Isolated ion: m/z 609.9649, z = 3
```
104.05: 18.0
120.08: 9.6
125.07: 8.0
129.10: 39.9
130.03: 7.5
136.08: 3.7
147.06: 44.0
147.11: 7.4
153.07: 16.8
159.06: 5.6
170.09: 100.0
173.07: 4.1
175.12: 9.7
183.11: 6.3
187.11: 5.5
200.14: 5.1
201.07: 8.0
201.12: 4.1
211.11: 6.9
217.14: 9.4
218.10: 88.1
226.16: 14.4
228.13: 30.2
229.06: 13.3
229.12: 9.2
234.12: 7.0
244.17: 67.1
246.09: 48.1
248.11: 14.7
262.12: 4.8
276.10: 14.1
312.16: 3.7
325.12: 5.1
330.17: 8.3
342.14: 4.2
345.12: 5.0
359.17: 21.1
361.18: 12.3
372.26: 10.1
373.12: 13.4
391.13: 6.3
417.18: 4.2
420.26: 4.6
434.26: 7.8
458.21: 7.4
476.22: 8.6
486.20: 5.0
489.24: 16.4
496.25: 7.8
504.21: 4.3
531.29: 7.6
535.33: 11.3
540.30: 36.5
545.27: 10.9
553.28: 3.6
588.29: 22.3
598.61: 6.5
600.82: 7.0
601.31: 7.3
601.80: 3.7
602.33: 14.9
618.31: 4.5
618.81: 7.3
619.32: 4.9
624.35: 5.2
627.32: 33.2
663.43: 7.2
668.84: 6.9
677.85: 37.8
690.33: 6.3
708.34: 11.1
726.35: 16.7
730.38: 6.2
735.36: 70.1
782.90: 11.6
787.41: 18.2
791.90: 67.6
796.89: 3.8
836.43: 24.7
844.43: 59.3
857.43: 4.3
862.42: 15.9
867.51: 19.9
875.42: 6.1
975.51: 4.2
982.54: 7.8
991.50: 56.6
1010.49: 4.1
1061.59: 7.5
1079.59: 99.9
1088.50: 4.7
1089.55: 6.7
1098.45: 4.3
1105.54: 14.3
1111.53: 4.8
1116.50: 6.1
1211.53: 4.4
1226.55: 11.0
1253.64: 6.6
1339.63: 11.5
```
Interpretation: NMLDTC(pam)PDGFKYKPK, very likely, 90%
PTMs: propionamide on C6 | Calculated mass: 1826.8695 Da | Mass error: +1.8 ppm | Intensity explained: 57% | Backbone bonds with an ion: 13 of 14 | Species: Akkermansia muciniphila | Precursor neutral mass: 1826.873 Da
Peak assignments: imm(M) at 104.05, imm(F) at 120.08, y(1)-H2O+ at 129.10, imm(Y) at 136.08, y(1)+ at 147.11, internal-LD-CO at 201.12, a(2)+ at 218.10, y(2)-H2O+ at 226.16, b(2)-NH3+ at 229.06, internal-LD at 229.12, y(2)+ at 244.17, b(2)+ at 246.09, internal-TC(pam)-CO at 248.11, internal-TC(pam) at 276.10, internal-LDT-H2O at 312.16, internal-LDT at 330.17, b(3)+ at 359.17, y(3)+ at 372.26, internal-DTC(pam)-H2O at 373.12, internal-DTC(pam) at 391.13, internal-PDGF at 417.18, internal-KYK at 420.26, y(7)++ at 434.26, internal-GFKY at 496.25, y(9)-H2O++ at 531.29, y(4)+ at 535.33, y(9)++ at 540.30, internal-PDGFK at 545.27, y(10)-H2O++ at 618.31, y(10)-NH3++ at 618.81, y(10)++ at 627.32, y(5)+ at 663.43, y(11)-H2O++ at 668.84, y(11)++ at 677.85, internal-PDGFKY at 708.34, y(12)-H2O++ at 726.35, y(12)++ at 735.36, y(13)-H2O++ at 782.90, y(13)++ at 791.90, y(14)++ at 857.43, y(7)+ at 867.51, y(8)+ at 982.54, y(9)-H2O+ at 1061.59, y(9)+ at 1079.59, y(10)+ at 1253.64

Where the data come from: Source organism: Akkermansia muciniphila ATCC BAA-835. Sample conditions: strain: MucT (ATCC BAA-835); material: cells; medium: basal medium; treatment: vehicle control; time: 12 h. Enzyme used for proteolysis: trypsin. Data were collected with HCD fragmentation on Orbitrap Exploris 480.